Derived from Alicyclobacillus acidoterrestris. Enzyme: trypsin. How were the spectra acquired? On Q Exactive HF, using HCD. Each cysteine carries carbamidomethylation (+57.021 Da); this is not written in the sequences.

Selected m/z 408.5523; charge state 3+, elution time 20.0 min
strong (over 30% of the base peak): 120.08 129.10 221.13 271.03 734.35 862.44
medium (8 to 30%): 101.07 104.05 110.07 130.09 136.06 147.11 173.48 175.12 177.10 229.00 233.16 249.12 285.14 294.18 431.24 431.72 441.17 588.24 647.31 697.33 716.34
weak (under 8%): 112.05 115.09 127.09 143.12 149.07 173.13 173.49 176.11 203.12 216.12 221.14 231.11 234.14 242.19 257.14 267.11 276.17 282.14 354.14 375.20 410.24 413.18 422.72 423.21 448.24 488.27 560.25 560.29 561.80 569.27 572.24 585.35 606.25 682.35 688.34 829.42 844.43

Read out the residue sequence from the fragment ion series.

The precursor ion at m/z 408.5523 carries charge 3+, so its neutral mass is 1222.635 Da.

y ions, from the C-terminus, starting at water plus a proton (19.018):
y1 147.11: +128.09 = K
y2 294.18: +147.07 = F
y3 431.24: +137.06 = H
y4 560.29: +129.05 = E
y5 647.31: +87.02 = S
y6 734.35: +87.04 = S
y7 862.44: +128.09 = K
Step from the last y ion to MH+: 361.20 = unidentified residues

That gives [gap 361.20]KSSEHFK; these steps do not settle the rest.

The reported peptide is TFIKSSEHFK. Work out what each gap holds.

361.20: TFI, 361.200 by calculation
The whole peptide comes to 1222.635 Da, against 1222.635 measured.

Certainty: firm, 99%
Ions assigned: 147.11: y1, 294.18: y2, 431.24: y3, 216.12: y3++, 560.29: y4, 647.31: y5, 734.35: y6, 862.44: y7, 431.72: y7++, 488.27: y8++, 561.80: y9++, 249.12: b2, 129.10: y1-H2O, 130.09: y1-NH3, 276.17: y2-H2O, 716.34: y6-H2O, 844.43: y7-H2O, 422.72: y7-H2O++, 423.21: y7-NH3++, 231.11: b2-H2O, 221.13: a2, 242.19: internal IK, 257.14: internal HF-CO, 267.11: internal EH, 285.14: internal HF, 354.14: internal SEH, 441.17: internal SSEH, 110.07: immonium H, 120.08: immonium F